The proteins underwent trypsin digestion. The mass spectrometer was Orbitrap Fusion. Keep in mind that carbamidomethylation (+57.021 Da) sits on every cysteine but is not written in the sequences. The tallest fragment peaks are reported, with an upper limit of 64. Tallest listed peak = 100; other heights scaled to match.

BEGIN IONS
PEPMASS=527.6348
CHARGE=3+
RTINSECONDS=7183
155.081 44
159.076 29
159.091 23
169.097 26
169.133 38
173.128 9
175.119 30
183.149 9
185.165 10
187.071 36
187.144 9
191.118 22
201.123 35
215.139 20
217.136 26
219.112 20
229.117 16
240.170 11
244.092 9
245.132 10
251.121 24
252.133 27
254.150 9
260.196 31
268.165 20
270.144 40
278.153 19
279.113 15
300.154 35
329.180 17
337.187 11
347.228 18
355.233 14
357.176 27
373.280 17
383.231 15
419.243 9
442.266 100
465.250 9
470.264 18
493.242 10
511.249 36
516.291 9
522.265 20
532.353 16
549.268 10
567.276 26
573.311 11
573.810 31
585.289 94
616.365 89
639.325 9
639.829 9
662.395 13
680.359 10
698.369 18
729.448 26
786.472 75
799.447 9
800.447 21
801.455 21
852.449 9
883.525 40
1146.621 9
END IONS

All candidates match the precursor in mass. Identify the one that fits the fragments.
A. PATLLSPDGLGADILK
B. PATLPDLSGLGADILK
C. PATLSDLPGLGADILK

C, peptide PATLSDLPGLGADILK. Matching the b and y ions to the spectrum gives 10 for A, 10 for B and 15 for C.

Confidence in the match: 0.99
Peaks accounted for:
- 155.081: int. PG
- 159.076: int. AD-28
- 169.097: b2
- 173.128: int. LS-28
- 187.071: int. AD
- 187.144: y3(2+)
- 201.123: int. LS
- 215.139: int. TL
- 229.117: int. DL
- 244.092: int. GAD
- 252.133: b3-18
- 260.196: y2
- 268.165: int. LPG
- 270.144: b3
- 300.154: int. ADI
- 355.233: a4
- 357.176: int. LGAD
- 373.280: y3
- 383.231: b4
- 442.266: y9(2+)
- 470.264: b5
- 511.249: int. PGLGAD
- 567.276: b6-18
- 585.289: b6
- 616.365: y6
- 680.359: b7-18
- 698.369: b7
- 729.448: y7
- 786.472: y8
- 852.449: b9
- 883.525: y9